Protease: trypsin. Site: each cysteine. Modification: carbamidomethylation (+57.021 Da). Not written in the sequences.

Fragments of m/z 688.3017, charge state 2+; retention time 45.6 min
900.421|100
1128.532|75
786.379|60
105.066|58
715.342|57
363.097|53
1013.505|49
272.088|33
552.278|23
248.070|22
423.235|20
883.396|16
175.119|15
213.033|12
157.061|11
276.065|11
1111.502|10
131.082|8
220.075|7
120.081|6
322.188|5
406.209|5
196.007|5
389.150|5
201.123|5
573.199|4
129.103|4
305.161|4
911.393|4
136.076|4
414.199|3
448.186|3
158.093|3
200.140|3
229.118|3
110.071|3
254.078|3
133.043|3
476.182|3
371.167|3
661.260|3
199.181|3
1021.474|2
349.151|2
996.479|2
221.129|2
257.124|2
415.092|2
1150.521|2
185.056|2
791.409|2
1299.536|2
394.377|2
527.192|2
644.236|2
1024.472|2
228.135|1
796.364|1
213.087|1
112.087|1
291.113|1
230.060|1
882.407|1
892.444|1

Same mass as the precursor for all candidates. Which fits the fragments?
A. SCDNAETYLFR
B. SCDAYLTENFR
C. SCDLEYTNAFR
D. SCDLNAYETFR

SCDLNAYETFR, listed as D. Matching the b and y ions to the spectrum gives 6 for A, 6 for B, 8 for C and 13 for D.

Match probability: 99%
Ion assignments:
900.421  y7+
1128.532  y9+
786.379  y6+
715.342  y5+
363.097  b3+
1013.505  y8+
552.278  y4+
248.070  b2+
423.235  y3+
883.396  y7-NH3+
175.119  y1+
276.065  internal CD
1111.502  y9-NH3+
220.075  a2+
120.081  imm F
322.188  y2+
406.209  y3-NH3+
389.150  internal CDL
201.123  internal DL-CO
573.199  b5-NH3+
305.161  y2-NH3+
136.076  imm Y
414.199  internal DLNA
448.186  a4+
158.093  y1-NH3+
200.140  internal LN-CO
229.118  internal DL
133.043  imm C(cam)
476.182  b4+
661.260  b6+
349.151  internal NAY
996.479  y8-NH3+
644.236  b6-NH3+
228.135  internal LN
112.087  imm R-NH3
230.060  b2-H2O+
882.407  y7-H2O+